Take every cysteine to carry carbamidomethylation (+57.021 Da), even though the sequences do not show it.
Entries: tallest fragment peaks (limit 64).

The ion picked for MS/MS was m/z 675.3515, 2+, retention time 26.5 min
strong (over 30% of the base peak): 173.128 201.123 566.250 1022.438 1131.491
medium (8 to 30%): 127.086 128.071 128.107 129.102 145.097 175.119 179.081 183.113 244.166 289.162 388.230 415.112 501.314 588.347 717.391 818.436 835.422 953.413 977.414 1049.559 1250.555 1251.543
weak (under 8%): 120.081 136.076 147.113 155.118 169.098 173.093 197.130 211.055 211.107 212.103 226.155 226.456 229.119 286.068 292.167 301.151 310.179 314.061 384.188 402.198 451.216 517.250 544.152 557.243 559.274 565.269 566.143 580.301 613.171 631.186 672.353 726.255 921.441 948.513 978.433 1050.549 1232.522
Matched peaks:
* 147.113 = y1
* 244.166 = y2
* 559.274 = y5
* 672.353 = y6
* 835.422 = y7
* 948.513 = y8
* 1049.559 = y9
* 173.093 = b2
* 301.151 = b3
* 402.198 = b4
* 129.102 = y1-H2O
* 226.155 = y2-H2O
* 580.301 = y10-H2O++
* 384.188 = b4-H2O
* 145.097 = a2
* 136.076 = Imm-Y
Best candidate: TAQTIYIEADPK [probable]
Molecular formula: C60H96N14O21
Theoretical neutral mass: 1348.6874 Da
Precursor mass error: +0.7 ppm
Share of listed intensity explained: 17%
Cleavages seen: 8 of 11
Order taken from the database: T1-A2, E8-D10

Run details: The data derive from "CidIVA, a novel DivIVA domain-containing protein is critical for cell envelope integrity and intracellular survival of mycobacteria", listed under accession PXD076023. Sample conditions: organism: Mycobacterium smegmatis; material: cell lysate immunoprecipitate; treatment: anti-FLAG pull-down; time: 12 h growth. The proteins had been digested by trypsin. Measured on orbitrap (HCD).